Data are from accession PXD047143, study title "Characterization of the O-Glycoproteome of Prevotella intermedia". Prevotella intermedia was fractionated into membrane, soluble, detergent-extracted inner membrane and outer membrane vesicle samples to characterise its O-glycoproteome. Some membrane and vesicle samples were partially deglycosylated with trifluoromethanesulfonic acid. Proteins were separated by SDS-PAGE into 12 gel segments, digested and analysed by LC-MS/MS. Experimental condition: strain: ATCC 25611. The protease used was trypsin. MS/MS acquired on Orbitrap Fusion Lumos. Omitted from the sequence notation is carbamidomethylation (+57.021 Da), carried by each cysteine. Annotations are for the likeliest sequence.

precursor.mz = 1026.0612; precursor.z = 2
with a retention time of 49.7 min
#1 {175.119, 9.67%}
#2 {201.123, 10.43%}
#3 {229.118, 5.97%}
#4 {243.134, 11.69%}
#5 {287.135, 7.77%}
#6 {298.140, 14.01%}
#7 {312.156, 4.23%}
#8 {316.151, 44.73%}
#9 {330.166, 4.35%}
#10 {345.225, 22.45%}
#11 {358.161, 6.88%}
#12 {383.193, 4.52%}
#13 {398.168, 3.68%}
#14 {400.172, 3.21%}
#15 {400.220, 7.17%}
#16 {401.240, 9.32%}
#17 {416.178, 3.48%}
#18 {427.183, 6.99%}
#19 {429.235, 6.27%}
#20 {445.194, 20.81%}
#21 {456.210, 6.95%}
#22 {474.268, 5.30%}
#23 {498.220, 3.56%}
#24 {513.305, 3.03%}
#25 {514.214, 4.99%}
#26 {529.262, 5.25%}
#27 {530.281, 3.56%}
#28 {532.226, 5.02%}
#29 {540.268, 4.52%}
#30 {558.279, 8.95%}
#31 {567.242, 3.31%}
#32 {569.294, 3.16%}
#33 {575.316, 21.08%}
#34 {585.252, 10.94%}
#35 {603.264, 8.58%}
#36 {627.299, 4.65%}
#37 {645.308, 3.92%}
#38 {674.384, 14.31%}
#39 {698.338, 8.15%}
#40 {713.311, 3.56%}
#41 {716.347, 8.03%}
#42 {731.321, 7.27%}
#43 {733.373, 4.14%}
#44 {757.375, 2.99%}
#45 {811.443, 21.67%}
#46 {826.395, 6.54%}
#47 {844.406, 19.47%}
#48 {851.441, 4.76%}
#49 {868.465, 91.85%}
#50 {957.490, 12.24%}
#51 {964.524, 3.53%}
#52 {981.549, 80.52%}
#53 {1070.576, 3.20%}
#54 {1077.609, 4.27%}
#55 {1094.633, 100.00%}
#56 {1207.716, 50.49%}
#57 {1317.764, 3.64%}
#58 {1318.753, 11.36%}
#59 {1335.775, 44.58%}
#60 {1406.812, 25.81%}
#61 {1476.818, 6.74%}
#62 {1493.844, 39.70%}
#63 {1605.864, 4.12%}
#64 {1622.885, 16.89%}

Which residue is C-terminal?
It is arginine (R).

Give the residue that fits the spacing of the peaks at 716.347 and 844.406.
The distance between the peaks is 128.059, which fits the residue mass of glutamine (Q), 128.059.

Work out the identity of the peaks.
y1 +R = 175.119; y3 +GL = 345.225; y4 +E = 474.268; y5 +T = 575.316; y6 +V = 674.384; y7 +H = 811.443; y8 +G = 868.465; y9 +I = 981.549; y10 +I = 1094.633; y11 +I = 1207.716; y12 +Q = 1335.775; y13 +A = 1406.812; y14 +S = 1493.844; y15 +E = 1622.885; b2 +IS = 201.123; b3 +D = 316.151; b4 +L = 429.235; b5 +E = 558.279; b6 +S = 645.308; b7 +A = 716.347; b8 +Q = 844.406; b9 +I = 957.490; b10 +I = 1070.576; b14 = 1476.818; y8-NH3 = 851.441; y9-NH3 = 964.524; y10-NH3 = 1077.609; y12-H2O = 1317.764; y12-NH3 = 1318.753; y15-NH3 = 1605.864; b3-H2O = 298.140; b5-H2O = 540.268; b6-H2O = 627.299; b7-H2O = 698.338; b8-H2O = 826.395; a4 = 401.240; a5 = 530.281; DL internal = 229.118; LE internal = 243.134; SAQ internal = 287.135; LES-H2O internal = 312.156; LES internal = 330.166; DLE internal = 358.161; SAQI internal = 400.220; ESAQ internal = 416.178; SDLE internal = 445.194

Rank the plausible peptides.
ISDLESAQIIIGHVTEGLR
How sure: near certain
Close rivals: n/a

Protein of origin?
Hydrolase (CTM59_11390, A0A2M8M8C3), residues 531 to 549 (not unique: other genes encoding it, 12).